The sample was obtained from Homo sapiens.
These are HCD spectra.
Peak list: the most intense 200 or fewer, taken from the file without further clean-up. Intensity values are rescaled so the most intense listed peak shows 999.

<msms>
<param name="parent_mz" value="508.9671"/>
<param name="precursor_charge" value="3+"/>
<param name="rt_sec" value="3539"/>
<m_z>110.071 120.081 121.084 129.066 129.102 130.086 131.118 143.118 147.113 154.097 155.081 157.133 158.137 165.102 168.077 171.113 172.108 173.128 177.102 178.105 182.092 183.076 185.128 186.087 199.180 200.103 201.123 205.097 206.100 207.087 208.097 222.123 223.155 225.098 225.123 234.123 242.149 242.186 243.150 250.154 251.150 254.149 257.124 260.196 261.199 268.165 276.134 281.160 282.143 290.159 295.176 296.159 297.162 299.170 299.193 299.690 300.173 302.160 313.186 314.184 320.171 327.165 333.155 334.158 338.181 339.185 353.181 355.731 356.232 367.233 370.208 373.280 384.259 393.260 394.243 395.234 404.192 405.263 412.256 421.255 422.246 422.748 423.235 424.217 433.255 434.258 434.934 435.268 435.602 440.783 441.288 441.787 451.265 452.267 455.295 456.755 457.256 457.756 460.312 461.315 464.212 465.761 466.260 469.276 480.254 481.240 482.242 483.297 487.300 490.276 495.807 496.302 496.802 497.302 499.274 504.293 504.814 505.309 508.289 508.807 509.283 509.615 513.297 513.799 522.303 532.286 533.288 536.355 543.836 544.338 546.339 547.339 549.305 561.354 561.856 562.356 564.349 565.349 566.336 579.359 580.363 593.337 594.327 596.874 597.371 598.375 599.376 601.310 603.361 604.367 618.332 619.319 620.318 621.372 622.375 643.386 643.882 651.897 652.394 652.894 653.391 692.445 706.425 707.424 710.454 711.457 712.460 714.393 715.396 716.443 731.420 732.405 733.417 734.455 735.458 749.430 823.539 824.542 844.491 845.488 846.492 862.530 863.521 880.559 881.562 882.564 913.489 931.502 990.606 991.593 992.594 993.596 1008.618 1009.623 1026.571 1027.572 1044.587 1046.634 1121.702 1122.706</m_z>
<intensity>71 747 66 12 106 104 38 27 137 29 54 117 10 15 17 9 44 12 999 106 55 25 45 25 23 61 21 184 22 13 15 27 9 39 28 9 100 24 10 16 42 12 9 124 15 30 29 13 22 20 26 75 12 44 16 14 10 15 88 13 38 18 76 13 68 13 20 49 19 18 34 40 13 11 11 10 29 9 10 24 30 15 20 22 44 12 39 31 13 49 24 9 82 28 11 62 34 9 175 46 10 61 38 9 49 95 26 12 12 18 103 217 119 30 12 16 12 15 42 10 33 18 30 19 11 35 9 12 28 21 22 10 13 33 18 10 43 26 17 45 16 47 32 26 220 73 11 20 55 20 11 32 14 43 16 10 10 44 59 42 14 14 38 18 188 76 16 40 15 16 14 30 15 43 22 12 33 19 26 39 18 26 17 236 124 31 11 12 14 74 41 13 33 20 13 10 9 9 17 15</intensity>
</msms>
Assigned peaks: 110.071 [immonium H]; 120.081 [immonium F]; 121.084 [immonium F M+1]; 129.102 [y_1-H2O+]; 130.086 [y_1-NH3+]; 143.118 [GI-CO internal]; 147.113 [y_1+]; 157.133 [AL-CO internal]; 158.137 [AL-CO internal M+1]; 171.113 [GI internal]; 172.108 [QA-CO internal]; 173.128 [SI-CO internal]; 177.102 [a_2+]; 178.105 [a_2+ M+1]; 185.128 [AL internal]; 186.087 [QG internal]; 200.103 [QA internal]; 201.123 [SI internal]; 205.097 [b_2+]; 206.100 [b_2+ M+1]; 207.087 [HS-H2O internal]; 223.155 [IH-CO internal]; 225.098 [HS internal]; 242.149 [LQ internal]; 242.186 [y_2-H2O+]; 243.150 [LQ internal M+1]; 251.150 [IH internal]; 260.196 [y_2+]; 261.199 [y_2+ M+1]; 276.134 [FQ internal]; 299.170 [LQG internal]; 299.193 [y_5++]; 300.173 [LQG internal M+1]; 313.186 [QAL internal]; 320.171 [IHS-H2O internal]; 333.155 [b_3+]; 334.158 [b_3+ M+1]; 338.181 [IHS internal]; 339.185 [IHS internal M+1]; 355.731 [y_6++]; 356.232 [y_6++ M+1]; 370.208 [ALQG internal]; 373.280 [y_3+]; 404.192 [b_4+]; 412.256 [LQGI internal]; 421.255 [GIIH internal]; 440.783 [y_8++]; 441.288 [y_8++ M+1]; 441.787 [y_8++ M+2]; 451.265 [IIHS internal]; 452.267 [IIHS internal M+1]; 460.312 [y_4+]; 461.315 [y_4+ M+1]; 495.807 [y_9-H2O++]; 496.302 [y_9-NH3++]; 496.802 [y_9-NH3++ M+1]; 497.302 [y_9-NH3++ M+2]; 504.814 [y_9++]; 561.354 [y_10++]; 561.856 [y_10++ M+1]; 562.356 [y_10++ M+2]; 579.359 [y_5-H2O+]; 580.363 [y_5-H2O+ M+1]; 596.874 [y_11++]; 597.371 [y_5+]; 598.375 [y_5+ M+1]; 599.376 [y_5+ M+2]; 651.897 [y_12-H2O++]; 652.394 [y_12-NH3++]; 652.894 [y_12-NH3++ M+1]; 653.391 [y_12-NH3++ M+2]; 692.445 [y_6-H2O+]; 710.454 [y_6+]; 711.457 [y_6+ M+1]; 712.460 [y_6+ M+2]; 823.539 [y_7+]; 824.542 [y_7+ M+1]; 880.559 [y_8+]; 881.562 [y_8+ M+1]; 882.564 [y_8+ M+2]; 990.606 [y_9-H2O+]; 991.593 [y_9-NH3+]; 992.594 [y_9-NH3+ M+1]; 993.596 [y_9-NH3+ M+2]; 1008.618 [y_9+]; 1009.623 [y_9+ M+1]; 1121.702 [y_10+]; 1122.706 [y_10+ M+1]
Interpretation: GFQALQGIIHSILK
Assignment confidence: high, 99%
Alternative assignments: none close
Modifications: none
Formula: C71H117N19O18
Monoisotopic mass: 1523.8824 Da
Share of listed intensity explained: 71%
Cleavages seen: 12 of 13
Source protein: Anthrax toxin receptor 1 (ANTXR1, Q9H6X2)
Species: Homo sapiens
Order not fixed by the main ion series: G1-F2